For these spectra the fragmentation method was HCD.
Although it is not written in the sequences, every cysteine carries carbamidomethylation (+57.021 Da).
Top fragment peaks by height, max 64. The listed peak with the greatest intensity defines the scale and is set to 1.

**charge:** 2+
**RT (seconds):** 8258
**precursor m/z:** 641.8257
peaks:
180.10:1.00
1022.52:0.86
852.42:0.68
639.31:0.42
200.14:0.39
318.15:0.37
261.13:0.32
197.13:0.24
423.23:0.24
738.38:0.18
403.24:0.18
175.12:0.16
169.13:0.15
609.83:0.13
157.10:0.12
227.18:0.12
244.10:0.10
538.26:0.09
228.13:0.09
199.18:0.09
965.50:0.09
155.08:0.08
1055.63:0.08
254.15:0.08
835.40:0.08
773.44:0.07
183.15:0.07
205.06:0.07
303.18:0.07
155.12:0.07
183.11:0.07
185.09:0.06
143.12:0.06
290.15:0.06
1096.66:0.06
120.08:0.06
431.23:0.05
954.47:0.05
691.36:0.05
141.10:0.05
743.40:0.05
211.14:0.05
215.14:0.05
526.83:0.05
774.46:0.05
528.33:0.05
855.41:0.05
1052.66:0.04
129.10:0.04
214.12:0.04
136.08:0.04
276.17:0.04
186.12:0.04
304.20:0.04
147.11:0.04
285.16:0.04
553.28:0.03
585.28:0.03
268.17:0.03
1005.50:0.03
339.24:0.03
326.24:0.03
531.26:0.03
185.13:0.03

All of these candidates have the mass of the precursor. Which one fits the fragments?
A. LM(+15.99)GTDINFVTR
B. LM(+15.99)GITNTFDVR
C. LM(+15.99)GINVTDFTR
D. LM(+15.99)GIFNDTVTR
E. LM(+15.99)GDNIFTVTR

Pick C, LM(+15.99)GINVTDFTR. Totals of matched b and y ions: 7 for A, 8 for B, 13 for C, 9 for D and 7 for E.

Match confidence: very strong
Peak identities: 1022.52: y9, 852.42: y7, 639.31: y5, 200.14: int(IN-28), 318.15: b3, 261.13: b2, 197.13: b2-64, 423.23: y3, 738.38: y6, 403.24: a4, 175.12: y1, 609.83: precursor-64^2, 538.26: y4, 228.13: int(IN), 965.50: y8, 254.15: b3-64, 835.40: y7-17, 205.06: int(M(+15.99)G), 290.15: a3, 120.08: imm(F), 431.23: b4, 214.12: int(NV), 276.17: y2, 186.12: int(NV-28), 285.16: int(GIN), 553.28: y10-64^2, 585.28: y10^2, 1005.50: y9-17